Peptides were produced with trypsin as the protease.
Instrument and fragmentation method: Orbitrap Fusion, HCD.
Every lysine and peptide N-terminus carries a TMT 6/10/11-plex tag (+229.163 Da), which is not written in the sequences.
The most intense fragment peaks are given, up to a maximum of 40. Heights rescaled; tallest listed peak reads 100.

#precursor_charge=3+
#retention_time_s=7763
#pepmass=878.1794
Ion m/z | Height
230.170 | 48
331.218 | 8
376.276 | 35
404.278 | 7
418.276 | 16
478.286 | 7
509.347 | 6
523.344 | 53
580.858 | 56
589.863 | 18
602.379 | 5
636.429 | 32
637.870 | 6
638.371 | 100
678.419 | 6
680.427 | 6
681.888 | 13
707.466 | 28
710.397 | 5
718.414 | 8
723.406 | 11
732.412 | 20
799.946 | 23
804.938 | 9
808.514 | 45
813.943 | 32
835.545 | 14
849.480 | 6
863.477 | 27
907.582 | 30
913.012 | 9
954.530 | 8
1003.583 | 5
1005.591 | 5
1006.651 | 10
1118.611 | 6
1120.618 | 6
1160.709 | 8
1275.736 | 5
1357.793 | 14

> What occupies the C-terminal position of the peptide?
K = lysine.

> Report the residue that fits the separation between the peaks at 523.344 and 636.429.
The observed gap, 113.085, agrees with the residue mass of leucine or isoleucine (L/I), 113.084.

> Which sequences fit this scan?
TFKPLDDSTYVVTALFK
Certainty: 99%

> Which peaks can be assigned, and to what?
230.170	cleaved tag
331.218	b1
376.276	y1
418.276	b3^2
478.286	b2
523.344	y2
580.858	b6^2
636.429	y3
638.371	b7^2
681.888	b8^2
707.466	y4
723.406	b9-18^2
732.412	b9^2
804.938	b10-18^2
808.514	y5
813.943	b10^2
835.545	b3
863.477	b11^2
907.582	y6
913.012	b12^2
954.530	b13-18^2
1006.651	y7
1120.618	b16-17^2
1160.709	b6
1275.736	b7
1357.793	y10

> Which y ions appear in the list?
y1, y2, y3, y4, y5, y6, y7 and y10.

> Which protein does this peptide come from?
Apolipophorins (apolpp, Q9V496), residues 1836 to 1852.

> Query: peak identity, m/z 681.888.
The signal at m/z 681.888 is annotated b8^2: the first 8 residues (TFKPLDDS), charge 2+.

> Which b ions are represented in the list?
b1, b2, b3, b6, b7, b8, b9, b10, b11 and b12.